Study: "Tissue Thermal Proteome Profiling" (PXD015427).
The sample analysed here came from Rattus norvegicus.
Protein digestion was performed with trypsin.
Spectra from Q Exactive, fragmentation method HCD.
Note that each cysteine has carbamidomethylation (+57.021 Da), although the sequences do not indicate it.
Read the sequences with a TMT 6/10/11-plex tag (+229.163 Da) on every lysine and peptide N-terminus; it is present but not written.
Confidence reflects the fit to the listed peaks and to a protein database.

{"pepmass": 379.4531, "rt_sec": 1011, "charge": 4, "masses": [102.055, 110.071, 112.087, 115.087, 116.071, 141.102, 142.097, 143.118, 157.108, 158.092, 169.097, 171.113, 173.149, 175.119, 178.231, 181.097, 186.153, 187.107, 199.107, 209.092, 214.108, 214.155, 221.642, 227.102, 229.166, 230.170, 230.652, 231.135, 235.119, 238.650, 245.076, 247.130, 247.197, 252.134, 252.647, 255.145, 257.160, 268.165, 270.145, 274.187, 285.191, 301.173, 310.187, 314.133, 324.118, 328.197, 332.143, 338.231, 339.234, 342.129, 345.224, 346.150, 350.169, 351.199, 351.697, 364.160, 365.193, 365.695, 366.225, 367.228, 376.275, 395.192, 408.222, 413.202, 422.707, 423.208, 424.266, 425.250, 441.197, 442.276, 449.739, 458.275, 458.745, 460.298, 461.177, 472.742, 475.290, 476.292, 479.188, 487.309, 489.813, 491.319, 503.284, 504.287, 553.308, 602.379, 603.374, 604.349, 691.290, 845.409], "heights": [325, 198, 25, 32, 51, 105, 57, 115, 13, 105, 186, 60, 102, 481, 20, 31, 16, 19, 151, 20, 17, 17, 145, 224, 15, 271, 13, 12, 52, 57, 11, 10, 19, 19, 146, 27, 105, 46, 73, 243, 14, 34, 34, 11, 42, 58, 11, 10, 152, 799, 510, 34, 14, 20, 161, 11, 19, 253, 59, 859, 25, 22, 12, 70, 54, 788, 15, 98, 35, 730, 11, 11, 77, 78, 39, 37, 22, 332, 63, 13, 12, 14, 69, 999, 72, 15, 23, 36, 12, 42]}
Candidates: {"HHPEDVEPAVR": "99%"}
PTMs: only the fixed ones
Molecular formula: C63[13C]4H104N19[15N]O20
Explained intensity: 85%
Backbone bonds with an ion: 10 of 10
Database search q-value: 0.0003
Protein: Aldo-keto reductase family 1 member A1 (Akr1a1, P51635)
Residues: 86-96
Marked peaks:
175.119  y1 +R
274.187  y2 +V
345.224  y3 +A
442.276  y4 +P
221.642  y4^2+
367.228  b1 +H
504.287  b2 +H
252.647  b2^2+
301.173  b3^2+ +P
365.695  b4^2+ +E
845.409  b5 +D
423.208  b5^2+
472.742  b6^2+ +V
157.108  y1-H2O
158.092  y1-NH3
257.160  y2-NH3
328.197  y3-NH3
424.266  y4-H2O
425.250  y4-NH3
553.308  y5-H2O
339.234  a1
476.292  a2
141.102  PA-CO internal
143.118  AV-CO internal
169.097  PA internal
171.113  AV internal
199.107  PE-CO internal
209.092  PE-H2O internal
227.102  PE internal
235.119  HP internal
245.076  ED internal
268.165  PAV internal
324.118  PED-H2O internal
342.129  PED internal
346.150  HPE-H2O internal
364.160  HPE internal
441.197  PEDV internal
479.188  HPED internal
102.055  immonium E
110.071  immonium H
112.087  immonium R-NH3
230.170  intact tag